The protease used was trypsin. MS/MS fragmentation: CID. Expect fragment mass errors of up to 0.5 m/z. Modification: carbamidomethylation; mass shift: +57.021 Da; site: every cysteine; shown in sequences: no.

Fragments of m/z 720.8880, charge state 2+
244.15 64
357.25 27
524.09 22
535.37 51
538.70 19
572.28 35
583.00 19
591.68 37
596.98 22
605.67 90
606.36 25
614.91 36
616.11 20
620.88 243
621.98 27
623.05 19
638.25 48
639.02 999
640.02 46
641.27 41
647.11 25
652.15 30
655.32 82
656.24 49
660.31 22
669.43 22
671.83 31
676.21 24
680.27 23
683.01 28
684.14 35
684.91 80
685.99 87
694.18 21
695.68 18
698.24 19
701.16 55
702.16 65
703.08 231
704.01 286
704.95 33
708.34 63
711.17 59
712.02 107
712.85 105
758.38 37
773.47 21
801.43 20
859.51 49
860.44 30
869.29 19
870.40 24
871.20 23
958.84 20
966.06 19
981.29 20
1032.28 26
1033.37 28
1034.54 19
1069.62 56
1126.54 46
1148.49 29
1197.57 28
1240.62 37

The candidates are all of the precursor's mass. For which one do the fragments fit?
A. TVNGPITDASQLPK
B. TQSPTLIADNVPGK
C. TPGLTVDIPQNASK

The answer is A, TVNGPITDASQLPK. How many b and y ions match? 13 for A, 1 for B and 2 for C.

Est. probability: 0.99
Assignments: y12(2+) at 620.88; parent-H2O(2+) at 712.02; a7 at 655.32; y2 at 244.15; y10 at 1069.62; y10(2+) at 535.37; y8 at 859.51; y11 at 1126.54; y12 at 1240.62; y7 at 758.38; y5 at 572.28; y8 13C at 860.44; b12 at 1197.57; y3 at 357.25